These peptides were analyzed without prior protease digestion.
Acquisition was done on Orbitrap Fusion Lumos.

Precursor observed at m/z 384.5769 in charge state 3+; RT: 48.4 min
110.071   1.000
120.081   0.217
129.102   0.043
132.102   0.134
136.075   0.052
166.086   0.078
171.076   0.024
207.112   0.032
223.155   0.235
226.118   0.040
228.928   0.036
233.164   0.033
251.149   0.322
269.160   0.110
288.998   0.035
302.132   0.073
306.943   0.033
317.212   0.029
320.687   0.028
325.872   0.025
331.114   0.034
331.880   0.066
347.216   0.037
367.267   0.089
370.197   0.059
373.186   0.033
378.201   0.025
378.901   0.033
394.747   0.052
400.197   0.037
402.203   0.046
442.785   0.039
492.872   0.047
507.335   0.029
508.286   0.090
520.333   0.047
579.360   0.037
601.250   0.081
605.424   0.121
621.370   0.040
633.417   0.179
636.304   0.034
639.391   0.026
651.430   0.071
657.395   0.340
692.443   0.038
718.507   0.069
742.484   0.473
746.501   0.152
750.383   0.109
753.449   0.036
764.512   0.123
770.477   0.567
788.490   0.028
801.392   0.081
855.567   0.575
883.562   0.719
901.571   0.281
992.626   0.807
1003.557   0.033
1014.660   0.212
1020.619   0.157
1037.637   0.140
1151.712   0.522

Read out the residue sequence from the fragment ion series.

The precursor sits at m/z 384.5769 with charge 3+, so the neutral mass is 1150.709 Da.

y series, C-terminal end first, starting from the mass of water plus a proton (19.018):
y1 132.102: +113.084 = L/I
y2 269.160: +137.058 = H
y 651.430: +382.270 = a gap (residues unknown)
y 764.512: +113.082 = L/I
y 901.571: +137.059 = H
y 1014.660: +113.089 = L/I
Remaining mass between the last y ion and MH+: 137.06 = H

The b ions, taken from the N-terminus, build up from a proton (1.007):
b2 251.149: +250.142 = tentatively H + L/I, order unknown
b 657.395: +406.246 = a gap (residues unknown)
b 770.477: +113.082 = L/I
b 883.562: +113.085 = L/I
b 1020.619: +137.057 = H
MH+ less water exceeds the last b ion by 113.09, corresponding to L/I

The complement of y 651.430 lies 156.10 from b 657.395: R

The matched peptide is HLHLRILHL, calculated mass 1150.709 Da. The ladders do not distinguish L from I.

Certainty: firm
Peak annotations:
| m/z | ion |
|---|---|
| 110.071 | imm H |
| 132.102 | y1 |
| 223.155 | a2 |
| 251.149 | b2 |
| 269.160 | y2 |
| 320.687 | b5-NH3++ |
| 370.197 | b3-H2O |
| 378.901 | p-NH3+++ |
| 520.333 | internal LHLR |
| 651.430 | y5 |
| 657.395 | b5 |
| 742.484 | a6 |
| 753.449 | b6-NH3 |
| 764.512 | y6 |
| 770.477 | b6 |
| 855.567 | a7 |
| 883.562 | b7 |
| 901.571 | y7 |
| 992.626 | a8 |
| 1014.660 | y8 |
| 1020.619 | b8 |
| 1151.712 | p |